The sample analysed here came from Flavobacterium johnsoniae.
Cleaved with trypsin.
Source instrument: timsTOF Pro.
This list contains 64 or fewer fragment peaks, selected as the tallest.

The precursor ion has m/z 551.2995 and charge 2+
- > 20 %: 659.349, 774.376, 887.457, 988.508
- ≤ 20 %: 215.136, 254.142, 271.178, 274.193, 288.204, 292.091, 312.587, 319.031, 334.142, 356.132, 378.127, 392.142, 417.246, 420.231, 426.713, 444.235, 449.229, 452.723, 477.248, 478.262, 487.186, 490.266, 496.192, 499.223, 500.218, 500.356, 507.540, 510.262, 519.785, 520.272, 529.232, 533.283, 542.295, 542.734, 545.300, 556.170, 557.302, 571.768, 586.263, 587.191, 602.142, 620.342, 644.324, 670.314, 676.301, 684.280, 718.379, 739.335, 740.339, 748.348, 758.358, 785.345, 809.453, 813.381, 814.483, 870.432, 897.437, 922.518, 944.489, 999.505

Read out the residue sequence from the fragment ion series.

Since the precursor at m/z 551.2995 has charge 2+, its neutral mass is 1100.584 Da.

Stepping through the y ions from the C-terminus, beginning from water plus a proton (19.018):
y2 288.204: +269.186 = maybe L/I + R; order not shown
y3 417.246: +129.042 = E
y4 545.300: +128.054 = Q
y5 659.349: +114.049 = N
y6 774.376: +115.027 = D
y7 887.457: +113.081 = L/I
y8 988.508: +101.051 = T
Last y ion to MH+: 113.08 = L/I

The b series goes from the N-terminus, and its starting value is a proton (1.007):
b2 215.136: +214.129 = maybe L/I + T; order not shown
b? 557.302: +342.166 = maybe R + W; order not shown

Partial sequence: LTLDNQE[269.186]. L = Leu or Ile.

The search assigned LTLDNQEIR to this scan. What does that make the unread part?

269.186 = IR (calculated 269.185)
Calculated mass 1100.583 Da; observed 1100.584 Da.

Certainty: 0.99
Interpreted peaks:
- y2, 288.20
- y3, 417.25
- y4, 545.30
- y5, 659.35
- y6, 774.38
- y7, 887.46
- y7 2+, 444.24
- y8, 988.51
- b2, 215.14
- b5, 557.30
- y2-NH3, 271.18
- y7-NH3, 870.43
- precursor-H2O 2+, 542.30